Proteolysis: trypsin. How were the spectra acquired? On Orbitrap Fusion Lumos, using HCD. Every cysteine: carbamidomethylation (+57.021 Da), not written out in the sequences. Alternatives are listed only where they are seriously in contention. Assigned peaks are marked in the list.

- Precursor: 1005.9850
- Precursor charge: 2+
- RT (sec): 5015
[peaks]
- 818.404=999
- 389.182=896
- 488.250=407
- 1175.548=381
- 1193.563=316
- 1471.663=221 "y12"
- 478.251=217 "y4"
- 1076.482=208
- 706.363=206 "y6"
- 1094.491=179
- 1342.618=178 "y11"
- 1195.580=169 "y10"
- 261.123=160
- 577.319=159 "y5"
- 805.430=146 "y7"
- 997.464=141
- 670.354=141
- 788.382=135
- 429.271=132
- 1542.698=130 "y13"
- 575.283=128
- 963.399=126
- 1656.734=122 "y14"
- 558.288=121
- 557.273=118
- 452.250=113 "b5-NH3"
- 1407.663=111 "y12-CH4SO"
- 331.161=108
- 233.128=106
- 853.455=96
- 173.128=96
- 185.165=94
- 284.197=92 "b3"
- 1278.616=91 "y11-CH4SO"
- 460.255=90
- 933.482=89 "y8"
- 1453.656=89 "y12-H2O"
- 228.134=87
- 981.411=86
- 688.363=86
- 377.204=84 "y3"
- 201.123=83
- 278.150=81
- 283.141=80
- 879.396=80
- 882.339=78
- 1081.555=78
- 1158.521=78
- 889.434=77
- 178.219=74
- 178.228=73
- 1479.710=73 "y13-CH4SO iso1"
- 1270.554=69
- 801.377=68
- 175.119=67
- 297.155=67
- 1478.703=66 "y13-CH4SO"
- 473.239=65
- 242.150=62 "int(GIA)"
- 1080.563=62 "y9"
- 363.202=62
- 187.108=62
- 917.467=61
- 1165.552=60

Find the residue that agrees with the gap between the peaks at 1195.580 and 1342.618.
The step is 147.038; methionine (M) with oxidation has residue mass 147.035 and matches it.

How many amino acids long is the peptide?
It has 18 residues.

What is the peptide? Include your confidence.
LGIANAQ[+0.9840]M[+15.9949]DFQVEVTTEK (99%)

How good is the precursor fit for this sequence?
The calculated m/z equals 1005.9881; accordingly, the error equals -3.0 ppm.